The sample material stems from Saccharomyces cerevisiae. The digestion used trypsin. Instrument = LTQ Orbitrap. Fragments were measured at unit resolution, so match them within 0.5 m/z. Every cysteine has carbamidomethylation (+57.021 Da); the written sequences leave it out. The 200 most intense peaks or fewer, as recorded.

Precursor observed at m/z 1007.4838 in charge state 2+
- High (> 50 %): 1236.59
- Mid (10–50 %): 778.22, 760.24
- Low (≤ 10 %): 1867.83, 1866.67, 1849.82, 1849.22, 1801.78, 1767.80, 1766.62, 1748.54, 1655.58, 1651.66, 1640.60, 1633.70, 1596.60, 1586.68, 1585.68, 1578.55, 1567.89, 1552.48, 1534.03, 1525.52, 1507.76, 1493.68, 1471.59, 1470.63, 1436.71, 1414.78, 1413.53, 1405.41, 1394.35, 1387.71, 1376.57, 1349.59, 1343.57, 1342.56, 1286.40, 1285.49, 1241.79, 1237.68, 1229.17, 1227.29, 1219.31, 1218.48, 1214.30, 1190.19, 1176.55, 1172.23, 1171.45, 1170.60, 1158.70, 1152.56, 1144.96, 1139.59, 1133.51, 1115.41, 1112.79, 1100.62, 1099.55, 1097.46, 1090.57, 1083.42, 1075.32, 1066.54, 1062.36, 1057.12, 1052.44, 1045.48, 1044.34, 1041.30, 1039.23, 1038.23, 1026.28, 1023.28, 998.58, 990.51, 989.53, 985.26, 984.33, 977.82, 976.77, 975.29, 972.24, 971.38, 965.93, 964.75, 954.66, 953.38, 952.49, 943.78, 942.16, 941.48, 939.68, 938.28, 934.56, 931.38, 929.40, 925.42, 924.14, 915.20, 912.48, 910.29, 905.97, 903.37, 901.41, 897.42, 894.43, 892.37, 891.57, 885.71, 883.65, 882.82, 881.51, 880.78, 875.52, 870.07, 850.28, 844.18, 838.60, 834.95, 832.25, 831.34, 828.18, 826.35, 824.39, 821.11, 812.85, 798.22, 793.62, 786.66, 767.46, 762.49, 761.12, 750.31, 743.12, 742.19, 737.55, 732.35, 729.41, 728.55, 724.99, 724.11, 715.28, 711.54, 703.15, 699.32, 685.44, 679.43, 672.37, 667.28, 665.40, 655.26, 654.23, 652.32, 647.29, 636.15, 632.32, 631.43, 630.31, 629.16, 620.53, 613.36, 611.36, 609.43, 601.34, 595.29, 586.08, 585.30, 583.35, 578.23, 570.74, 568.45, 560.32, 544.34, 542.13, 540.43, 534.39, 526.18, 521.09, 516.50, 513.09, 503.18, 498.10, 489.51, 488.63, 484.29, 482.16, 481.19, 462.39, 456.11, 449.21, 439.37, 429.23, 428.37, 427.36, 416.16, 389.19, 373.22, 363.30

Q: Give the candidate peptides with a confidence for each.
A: EDEFGSIPSLTTQFVTDK
Conf.: 99%

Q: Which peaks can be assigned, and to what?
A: [(750.31, "a7"), (760.24, "b7-H2O"), (761.12, "b7-H2O+i"), (778.22, "b7"), (1218.48, "y11-H2O"), (1219.31, "y11-H2O+i"), (1236.59, "y11"), (1237.68, "y11+i"), (1349.59, "y12"), (1493.68, "y14")]

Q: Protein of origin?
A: Nucleoporin ASM4 (ASM4, Q05166), residues 192 to 209.

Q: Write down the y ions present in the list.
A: y11, y12 and y14.